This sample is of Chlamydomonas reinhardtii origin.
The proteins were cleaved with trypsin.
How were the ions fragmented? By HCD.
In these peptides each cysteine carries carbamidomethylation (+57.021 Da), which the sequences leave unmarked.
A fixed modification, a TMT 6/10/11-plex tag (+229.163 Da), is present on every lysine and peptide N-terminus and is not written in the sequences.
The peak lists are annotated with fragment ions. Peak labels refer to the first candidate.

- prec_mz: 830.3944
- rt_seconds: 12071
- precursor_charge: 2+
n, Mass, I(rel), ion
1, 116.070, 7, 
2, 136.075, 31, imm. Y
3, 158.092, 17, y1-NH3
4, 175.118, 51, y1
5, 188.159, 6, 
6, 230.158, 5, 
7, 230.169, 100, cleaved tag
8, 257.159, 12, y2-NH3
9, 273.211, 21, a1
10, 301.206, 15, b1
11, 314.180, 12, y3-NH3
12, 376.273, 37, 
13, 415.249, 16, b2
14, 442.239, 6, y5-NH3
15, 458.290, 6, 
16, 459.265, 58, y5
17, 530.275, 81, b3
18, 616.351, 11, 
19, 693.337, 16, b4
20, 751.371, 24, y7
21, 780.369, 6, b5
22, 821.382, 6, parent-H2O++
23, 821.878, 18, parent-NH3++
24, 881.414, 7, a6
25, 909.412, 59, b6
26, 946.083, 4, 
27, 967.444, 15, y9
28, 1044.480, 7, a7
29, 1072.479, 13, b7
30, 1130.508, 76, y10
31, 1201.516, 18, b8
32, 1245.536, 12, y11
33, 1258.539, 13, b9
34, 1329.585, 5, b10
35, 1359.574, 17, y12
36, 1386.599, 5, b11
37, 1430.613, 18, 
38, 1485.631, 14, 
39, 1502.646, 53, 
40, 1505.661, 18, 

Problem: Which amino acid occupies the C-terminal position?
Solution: Arginine (R)

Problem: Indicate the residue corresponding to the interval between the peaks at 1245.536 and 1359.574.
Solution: Gap: 114.038 | Match: asparagine (N) | Residue mass: 114.043

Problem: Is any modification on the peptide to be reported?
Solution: Nope.

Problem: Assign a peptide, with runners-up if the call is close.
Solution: ANDYSEYEGAGVR - 0.99

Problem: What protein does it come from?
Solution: Uncharacterized protein (CHLRE_07g313900v5, A0A2K3DII5), residues 190 to 202.